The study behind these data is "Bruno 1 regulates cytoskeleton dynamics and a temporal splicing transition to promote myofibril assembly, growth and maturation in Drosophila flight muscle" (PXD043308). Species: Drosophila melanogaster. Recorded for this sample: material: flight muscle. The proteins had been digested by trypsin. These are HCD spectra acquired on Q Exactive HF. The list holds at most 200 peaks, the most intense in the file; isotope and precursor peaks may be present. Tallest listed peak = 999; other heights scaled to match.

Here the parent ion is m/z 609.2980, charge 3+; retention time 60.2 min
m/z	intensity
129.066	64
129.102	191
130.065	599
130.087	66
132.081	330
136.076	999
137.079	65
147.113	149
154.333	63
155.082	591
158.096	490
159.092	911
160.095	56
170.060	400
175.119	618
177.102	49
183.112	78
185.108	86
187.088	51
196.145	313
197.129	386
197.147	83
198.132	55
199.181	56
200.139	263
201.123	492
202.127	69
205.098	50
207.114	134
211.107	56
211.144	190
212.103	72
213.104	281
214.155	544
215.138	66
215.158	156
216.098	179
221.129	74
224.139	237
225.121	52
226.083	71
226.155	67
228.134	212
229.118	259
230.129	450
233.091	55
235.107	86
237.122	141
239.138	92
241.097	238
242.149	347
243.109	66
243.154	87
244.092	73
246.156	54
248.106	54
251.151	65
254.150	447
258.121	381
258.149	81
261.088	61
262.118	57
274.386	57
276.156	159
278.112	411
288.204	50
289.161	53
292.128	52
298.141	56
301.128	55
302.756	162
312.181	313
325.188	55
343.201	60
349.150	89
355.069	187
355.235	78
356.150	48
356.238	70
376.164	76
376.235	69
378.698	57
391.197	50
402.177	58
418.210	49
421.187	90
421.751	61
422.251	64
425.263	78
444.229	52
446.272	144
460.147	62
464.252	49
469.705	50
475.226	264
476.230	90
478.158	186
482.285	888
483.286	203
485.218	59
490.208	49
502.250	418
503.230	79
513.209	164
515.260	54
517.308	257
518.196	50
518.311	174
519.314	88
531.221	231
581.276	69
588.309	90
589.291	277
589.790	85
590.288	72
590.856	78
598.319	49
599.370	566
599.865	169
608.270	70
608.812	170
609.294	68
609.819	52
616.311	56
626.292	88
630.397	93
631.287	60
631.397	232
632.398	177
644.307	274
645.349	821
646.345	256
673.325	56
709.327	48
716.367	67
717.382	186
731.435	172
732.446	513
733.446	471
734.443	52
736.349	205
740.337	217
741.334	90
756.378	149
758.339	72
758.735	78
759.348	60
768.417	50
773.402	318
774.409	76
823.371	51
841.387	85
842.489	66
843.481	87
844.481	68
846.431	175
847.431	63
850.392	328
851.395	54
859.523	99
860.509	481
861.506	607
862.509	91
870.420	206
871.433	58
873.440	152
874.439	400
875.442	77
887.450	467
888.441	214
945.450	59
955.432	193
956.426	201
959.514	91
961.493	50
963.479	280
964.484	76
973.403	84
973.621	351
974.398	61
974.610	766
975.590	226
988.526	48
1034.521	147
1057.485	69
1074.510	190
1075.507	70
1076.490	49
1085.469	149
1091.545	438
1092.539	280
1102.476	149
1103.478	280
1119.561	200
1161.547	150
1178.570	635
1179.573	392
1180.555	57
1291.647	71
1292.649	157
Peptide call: WAYNLSGFNQYGLHR (very strong)
Theoretical neutral mass: 1824.8696 Da | Error: +1.4 ppm | Explained intensity: 28% | Bond coverage: 13 of 14 | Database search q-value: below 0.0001 | Protein match: Cytochrome b-c1 complex subunit 7 (UQCR-14, Q9VXI6) | Taxon: Drosophila melanogaster | Neutral mass: 1824.872 Da | Order not shown by the fragments: W1-A2
Peak labels: Y immonium 136.076, Y immonium 13C 137.079, W immonium 159.092, W immonium 13C 160.095, y_1 175.119, a_2 230.129, b_2 258.121, internal-SGF 292.128, y_2 312.181, internal-AYN 349.150, y_6-NH3++ 378.698, internal-YNL 391.197, b_3 421.187, y_3 425.263, y_7++ 444.229, y_4 482.285, y_4 13C 483.286, y_10-NH3++ 581.276, precursor+++ 609.294, b_5-NH3 631.287, y_5 645.349, y_6-NH3 756.378, y_6 773.402, y_6 13C 774.409, y_7-NH3 870.420, y_7 887.450, y_8 1034.521, y_9-NH3 1074.510, y_9-NH3 13C 1075.507, y_9 1091.545, y_9 13C 1092.539, y_10-NH3 1161.547, y_10 1178.570, y_10 13C 1179.573, y_11 1291.647